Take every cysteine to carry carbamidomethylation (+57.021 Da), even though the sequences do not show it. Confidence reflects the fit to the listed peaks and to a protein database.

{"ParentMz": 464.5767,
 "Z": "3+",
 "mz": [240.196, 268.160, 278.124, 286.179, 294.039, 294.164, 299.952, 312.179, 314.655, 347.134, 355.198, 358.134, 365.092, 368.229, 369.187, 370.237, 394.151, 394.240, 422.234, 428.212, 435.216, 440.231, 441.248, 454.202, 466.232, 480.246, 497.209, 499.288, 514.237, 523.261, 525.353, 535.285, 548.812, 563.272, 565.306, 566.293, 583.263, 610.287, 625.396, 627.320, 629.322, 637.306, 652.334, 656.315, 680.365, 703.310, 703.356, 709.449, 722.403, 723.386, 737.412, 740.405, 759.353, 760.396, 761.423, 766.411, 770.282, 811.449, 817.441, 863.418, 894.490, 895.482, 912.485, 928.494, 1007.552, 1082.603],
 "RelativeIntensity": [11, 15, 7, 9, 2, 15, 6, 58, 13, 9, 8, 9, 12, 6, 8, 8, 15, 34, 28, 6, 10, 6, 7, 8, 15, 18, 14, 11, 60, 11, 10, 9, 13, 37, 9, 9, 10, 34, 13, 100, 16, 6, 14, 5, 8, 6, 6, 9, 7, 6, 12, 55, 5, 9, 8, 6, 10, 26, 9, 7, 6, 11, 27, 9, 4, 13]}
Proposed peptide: PDPGLTALLSDHR - high
Elemental formula: C60H98N18O20
Monoisotopic mass: 1390.7205 Da
Precursor error: -8.8 ppm
Cleavage: one end was not made by the enzyme
Order taken from the database: P1-P3, G4-L5, S10-D11, H12-R13
Peak annotations:
312.179	y2
514.237	y4
627.320	y5
740.405	y6
811.449	y7
912.485	y8
1082.603	y10
480.246	b5
652.334	b7
497.209	y4-NH3
610.287	y5-NH3
722.403	y6-H2O
723.386	y6-NH3
894.490	y8-H2O
1007.552	y9-H2O
286.179	internal-LTA

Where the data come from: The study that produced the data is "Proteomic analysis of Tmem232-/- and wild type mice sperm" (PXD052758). Sample source (organism): Mus musculus. Sample conditions: material: sperm from caudal epididymis; time: 8 weeks old; multiplexed genotypes: Tmem232 knockout and wild type. Digestion of the proteins employed trypsin. Note that the instrument was timsTOF Pro. Where isotope peaks gave a fragment's charge, it was converted to its singly charged m/z.